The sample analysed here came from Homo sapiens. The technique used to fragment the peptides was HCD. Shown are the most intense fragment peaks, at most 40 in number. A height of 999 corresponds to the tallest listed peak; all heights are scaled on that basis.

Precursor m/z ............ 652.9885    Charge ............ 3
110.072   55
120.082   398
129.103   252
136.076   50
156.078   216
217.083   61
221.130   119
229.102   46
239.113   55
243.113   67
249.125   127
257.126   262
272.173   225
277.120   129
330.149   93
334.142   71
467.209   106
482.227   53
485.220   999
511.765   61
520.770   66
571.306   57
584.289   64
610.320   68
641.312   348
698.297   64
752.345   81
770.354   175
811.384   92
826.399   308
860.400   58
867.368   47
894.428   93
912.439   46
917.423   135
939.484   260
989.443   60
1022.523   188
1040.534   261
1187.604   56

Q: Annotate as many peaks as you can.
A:
156.078,y1
257.126,y2
485.220,y4
243.113,y4++
584.289,y5
641.312,y6
770.354,y7
917.423,y8
610.320,b6
826.399,b8
939.484,b9
1040.534,b10
520.770,b10++
1187.604,b11
239.113,y2-H2O
467.209,y4-H2O
752.345,y7-H2O
1022.523,b10-H2O
511.765,b10-H2O++
217.083,internal SE
221.130,internal TF-CO
229.102,internal PM
249.125,internal TF
277.120,internal FE
330.149,internal PMT
334.142,internal FEG
482.227,internal PPSEA
110.072,immonium H
120.082,immonium F

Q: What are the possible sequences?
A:
#1 KPPSEASELTFEGVPMTH, 0.99

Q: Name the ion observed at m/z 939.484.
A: That peak, m/z 939.484, is b9: the first 9 residues (KPPSEASEL), charge 1+.

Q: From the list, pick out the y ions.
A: y1, y2, y4, y5, y6, y7 and y8.

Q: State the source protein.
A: Myosin light chain kinase 2, skeletal/cardiac muscle (MYLK2, Q9H1R3), residues 166 to 183.

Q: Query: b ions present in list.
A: b6, b8, b9, b10 and b11.